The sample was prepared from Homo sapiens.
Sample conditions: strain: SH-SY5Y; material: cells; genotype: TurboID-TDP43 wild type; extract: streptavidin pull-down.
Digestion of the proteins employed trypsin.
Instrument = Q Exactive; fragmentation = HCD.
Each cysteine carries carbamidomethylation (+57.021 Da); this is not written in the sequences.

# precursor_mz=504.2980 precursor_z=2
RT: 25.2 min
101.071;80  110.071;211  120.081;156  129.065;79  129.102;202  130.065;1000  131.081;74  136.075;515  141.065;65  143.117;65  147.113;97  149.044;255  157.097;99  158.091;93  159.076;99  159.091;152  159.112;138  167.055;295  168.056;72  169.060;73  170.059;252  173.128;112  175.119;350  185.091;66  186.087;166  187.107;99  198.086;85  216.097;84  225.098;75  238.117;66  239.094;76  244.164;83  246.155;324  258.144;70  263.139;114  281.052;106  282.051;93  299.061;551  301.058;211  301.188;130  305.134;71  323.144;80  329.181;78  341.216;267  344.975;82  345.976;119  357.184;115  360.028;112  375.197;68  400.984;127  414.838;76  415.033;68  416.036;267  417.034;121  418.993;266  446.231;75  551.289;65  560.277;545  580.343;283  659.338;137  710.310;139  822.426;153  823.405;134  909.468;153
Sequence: ASGLVPAAPPK (90%)
PTMs: none
Molecular formula: C46H78N12O13
Theoretical neutral mass: 1006.5811 Da
Error: +0.3 ppm
Share of listed intensity explained: 15%
Protein: Microtubule-associated protein 4 (MAP4, P27816)
Observed mass: 1006.581 Da
Cleavage: one end was not made by the enzyme
Order not shown by the fragments: A1-S2, P6-A8
Assigned peaks: 147.113 is y1; 244.164 is y2; 341.216 is y3; 580.343 is y6; 159.076 is b2; 216.097 is b3; 329.181 is b4; 129.102 is y1-H2O; 141.065 is b2-H2O; 198.086 is b3-H2O; 131.081 is a2; 301.188 is a4